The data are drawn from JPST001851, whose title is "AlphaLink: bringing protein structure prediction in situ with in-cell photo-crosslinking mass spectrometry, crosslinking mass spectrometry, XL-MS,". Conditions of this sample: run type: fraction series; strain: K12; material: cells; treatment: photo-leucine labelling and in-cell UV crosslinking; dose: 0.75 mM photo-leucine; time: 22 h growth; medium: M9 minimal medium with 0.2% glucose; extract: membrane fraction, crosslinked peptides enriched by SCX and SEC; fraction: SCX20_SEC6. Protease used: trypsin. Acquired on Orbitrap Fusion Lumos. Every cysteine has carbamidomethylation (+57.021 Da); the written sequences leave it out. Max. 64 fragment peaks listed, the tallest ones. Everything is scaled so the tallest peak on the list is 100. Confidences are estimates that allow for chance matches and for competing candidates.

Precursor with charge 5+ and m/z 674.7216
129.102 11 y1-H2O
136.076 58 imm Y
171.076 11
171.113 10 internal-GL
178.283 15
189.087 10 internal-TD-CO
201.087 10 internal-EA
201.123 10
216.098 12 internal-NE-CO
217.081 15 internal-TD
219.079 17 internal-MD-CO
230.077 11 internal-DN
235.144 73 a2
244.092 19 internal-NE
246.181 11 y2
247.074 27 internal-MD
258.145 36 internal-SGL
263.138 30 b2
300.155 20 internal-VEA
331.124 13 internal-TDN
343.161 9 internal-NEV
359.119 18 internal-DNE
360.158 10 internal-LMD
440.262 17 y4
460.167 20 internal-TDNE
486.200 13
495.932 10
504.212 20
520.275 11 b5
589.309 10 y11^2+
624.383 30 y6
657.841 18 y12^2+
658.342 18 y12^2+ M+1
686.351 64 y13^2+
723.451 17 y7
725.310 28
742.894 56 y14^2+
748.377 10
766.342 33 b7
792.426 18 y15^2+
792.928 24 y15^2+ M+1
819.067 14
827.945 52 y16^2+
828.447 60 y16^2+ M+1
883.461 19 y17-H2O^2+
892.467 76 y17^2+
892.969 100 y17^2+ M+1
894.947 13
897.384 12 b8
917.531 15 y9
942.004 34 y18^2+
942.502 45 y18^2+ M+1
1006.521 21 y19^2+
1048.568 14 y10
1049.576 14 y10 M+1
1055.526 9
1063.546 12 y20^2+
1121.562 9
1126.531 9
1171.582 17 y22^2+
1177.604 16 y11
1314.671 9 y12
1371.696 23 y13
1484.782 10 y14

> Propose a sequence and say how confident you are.
VYSGLMDMMTDNEVEAVIGHEMGHVALGHVK
Match probability: 99%

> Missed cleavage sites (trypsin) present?
No missed cleavages.

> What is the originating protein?
Metalloprotease LoiP (loiP, P25894), residues 111 to 141.

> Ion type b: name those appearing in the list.
b2, b5, b7 and b8.

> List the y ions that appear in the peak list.
y2, y4, y6, y7, y9, y10, y11, y12, y13, y14, y15, y16, y17, y18, y19, y20 and y22.